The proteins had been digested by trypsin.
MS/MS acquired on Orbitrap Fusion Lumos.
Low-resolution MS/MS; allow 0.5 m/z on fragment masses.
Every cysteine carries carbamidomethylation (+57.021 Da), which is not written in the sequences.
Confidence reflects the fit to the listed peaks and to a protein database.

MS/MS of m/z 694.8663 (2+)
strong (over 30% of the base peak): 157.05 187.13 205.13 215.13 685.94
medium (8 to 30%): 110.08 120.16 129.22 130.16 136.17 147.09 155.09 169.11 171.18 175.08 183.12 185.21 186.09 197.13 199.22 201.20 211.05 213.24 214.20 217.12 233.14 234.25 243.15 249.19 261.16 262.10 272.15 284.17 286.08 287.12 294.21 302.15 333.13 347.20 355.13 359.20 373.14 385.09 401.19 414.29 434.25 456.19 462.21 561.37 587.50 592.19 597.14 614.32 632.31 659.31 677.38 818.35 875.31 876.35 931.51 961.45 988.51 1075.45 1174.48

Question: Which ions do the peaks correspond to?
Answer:
- 187.13: a2
- 215.13: b2
- 685.94: parent-H2O^2+
- 147.09: y1
- 462.21: y4
- 561.37: y5
- 1174.48: y11
- 1075.45: y10
- 961.45: y9
- 217.12: y2-NH3
- 197.13: b2-H2O
- 347.20: y3

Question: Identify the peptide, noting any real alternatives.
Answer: TIVNGDEVVDLSK - 0.99